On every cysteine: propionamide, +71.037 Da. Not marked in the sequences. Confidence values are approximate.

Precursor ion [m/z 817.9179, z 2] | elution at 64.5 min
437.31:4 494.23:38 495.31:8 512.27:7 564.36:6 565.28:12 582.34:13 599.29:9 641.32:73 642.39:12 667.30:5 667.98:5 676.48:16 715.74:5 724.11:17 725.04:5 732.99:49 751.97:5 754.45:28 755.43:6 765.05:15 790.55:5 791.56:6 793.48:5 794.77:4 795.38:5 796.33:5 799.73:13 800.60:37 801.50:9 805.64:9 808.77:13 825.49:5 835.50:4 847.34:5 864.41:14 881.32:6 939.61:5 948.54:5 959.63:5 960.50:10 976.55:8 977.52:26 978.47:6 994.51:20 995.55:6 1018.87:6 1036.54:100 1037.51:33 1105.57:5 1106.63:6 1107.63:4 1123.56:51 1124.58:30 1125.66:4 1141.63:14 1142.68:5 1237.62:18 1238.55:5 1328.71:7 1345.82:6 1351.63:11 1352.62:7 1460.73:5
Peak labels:
- y3 +FDR, 437.31
- y4 +G, 494.23
- y5 +F, 641.32
- y6 +I, 754.45
- y7 +A, 825.49
- y8 +N, 939.61
- y9 +P, 1036.54
- y10 +S, 1123.56
- y11 +N, 1237.62
- y12 +N, 1351.63
- y12(2+), 676.48
- y13(2+) +L, 732.99
- b5, 512.27
- b6 +S, 599.29
- b9 +PNA, 881.32
- b10 +I, 994.51
- b11 +F, 1141.63
- b13 +GF, 1345.82
- b14 +D, 1460.73
- y10-H2O, 1105.57
- y10-NH3, 1106.63
- y13-H2O(2+), 724.11
- b6-NH3, 582.34
- b8-NH3, 793.48
- b9-NH3, 864.41
- b10-H2O, 976.55
- b10-NH3, 977.52
- b13-NH3, 1328.71
- precursor-H2O(2+), 808.77
- y5 iso1, 642.39
- y6 iso1, 755.43
- b10-NH3 iso1, 978.47
- b10 iso1, 995.55
- y9 iso1, 1037.51
- y10-NH3 iso1, 1107.63
- y10 iso1, 1124.58
- b11 iso1, 1142.68
- y11 iso1, 1238.55
- y12 iso1, 1352.62
Interpretation: GILNNSPNAIFGFDR (confidence 99%)
Formula: C73H111N21O22
Calculated mass: 1633.8213 Da
Mass error: -0.0 ppm
Share of listed intensity explained: 77%
Cleavages seen: 13 of 14
Residues the ladder does not order: G1-I2

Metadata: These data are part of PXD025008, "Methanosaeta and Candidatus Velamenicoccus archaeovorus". Sample details: run type: fraction series; organism: Methanosaeta and Candidatus Velamenicoccus archaeovorus (enrichment culture); material: cells; medium: methanogenic medium with limonene as carbon source; extract: 10 000 S pellet (10kS cells); fraction: gel slice 02. Digestion enzyme: trypsin. These are CID spectra acquired on LTQ Orbitrap Velos. Low-resolution MS/MS; allow 0.5 m/z on fragment masses.